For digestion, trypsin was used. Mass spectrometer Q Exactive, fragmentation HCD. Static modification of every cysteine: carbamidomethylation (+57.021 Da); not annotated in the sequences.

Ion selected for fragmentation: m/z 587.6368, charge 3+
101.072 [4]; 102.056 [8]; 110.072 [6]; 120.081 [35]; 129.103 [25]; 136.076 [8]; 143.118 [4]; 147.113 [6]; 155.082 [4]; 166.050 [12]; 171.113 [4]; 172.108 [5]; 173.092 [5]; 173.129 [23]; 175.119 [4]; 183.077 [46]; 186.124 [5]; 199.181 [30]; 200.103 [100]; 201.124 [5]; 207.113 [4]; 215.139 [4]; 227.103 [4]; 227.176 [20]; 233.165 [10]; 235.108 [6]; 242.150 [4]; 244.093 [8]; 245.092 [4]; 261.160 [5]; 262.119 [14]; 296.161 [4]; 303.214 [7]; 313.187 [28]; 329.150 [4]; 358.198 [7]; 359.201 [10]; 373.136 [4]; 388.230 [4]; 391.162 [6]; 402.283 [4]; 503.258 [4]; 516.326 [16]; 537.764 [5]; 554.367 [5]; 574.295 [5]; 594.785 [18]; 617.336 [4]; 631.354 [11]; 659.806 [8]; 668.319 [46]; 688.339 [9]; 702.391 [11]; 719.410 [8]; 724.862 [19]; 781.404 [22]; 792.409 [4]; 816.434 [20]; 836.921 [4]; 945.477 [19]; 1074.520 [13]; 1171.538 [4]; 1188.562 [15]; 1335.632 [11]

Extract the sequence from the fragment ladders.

Precursor m/z 587.6368 at 3+ works out to 1759.889 Da neutral mass.

We read the y series from the C-terminus, starting from water plus a proton (19.018):
y1 147.113: +128.095 = K
y2 303.214: +156.101 = R
y3 402.283: +99.069 = V
y4 516.326: +114.043 = N
y5 631.354: +115.028 = D
y6 702.391: +71.037 = A
y? 1074.520: +372.129 = a gap (residues unknown)
y? 1188.562: +114.042 = N
y? 1335.632: +147.070 = F
How far from the last y ion to MH+? 425.26 = a gap (residues unknown)

b ions: N-terminus first, starting mass one proton (1.007):
b2 200.103: +199.096 = a gap (could be A + Q, in either order)
b3 313.187: +113.084 = L/I
b? 816.434: +503.247 = a gap (residues unknown)
b? 945.477: +129.043 = E

Across the two ladders, b 313.187 to the complement of y 1335.632: 113.08 = L/I
Across the two ladders, b 816.434 to the complement of y 1074.520: 129.05 = E
Across the two ladders, b 945.477 to the complement of y 702.391: 114.04 = N

Result: <199.096>LLFNEENADNVRK, incomplete where a mass is shown. Any L could be I.

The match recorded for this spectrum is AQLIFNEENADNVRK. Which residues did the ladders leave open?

AQ accounts for the 199.096 gap (calc. 199.096).
The whole peptide comes to 1759.885 Da, against 1759.889 measured.

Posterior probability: 0.99
Peak annotations: 147.113 = y1 | 303.214 = y2 | 402.283 = y3 | 516.326 = y4 | 631.354 = y5 | 702.391 = y6 | 1074.520 = y9 | 537.764 = y9^2 | 1188.562 = y10 | 594.785 = y10^2 | 1335.632 = y11 | 668.319 = y11^2 | 724.862 = y12^2 | 781.404 = y13^2 | 200.103 = b2 | 313.187 = b3 | 816.434 = b7 | 945.477 = b8 | 129.103 = y1-18 | 1171.538 = y10-17 | 659.806 = y11-17^2 | 836.921 = y14-17^2 | 183.077 = b2-17 | 296.161 = b3-17 | 172.108 = a2 | 199.181 = LI-28 internal | 227.176 = LI internal | 233.165 = IF-28 internal | 242.150 = QL internal | 244.093 = NE internal | 261.160 = IF internal | 262.119 = FN internal | 373.136 = NEE internal | 391.162 = FNE internal | 101.072 = Imm-Q | 102.056 = Imm-E | 120.081 = Imm-F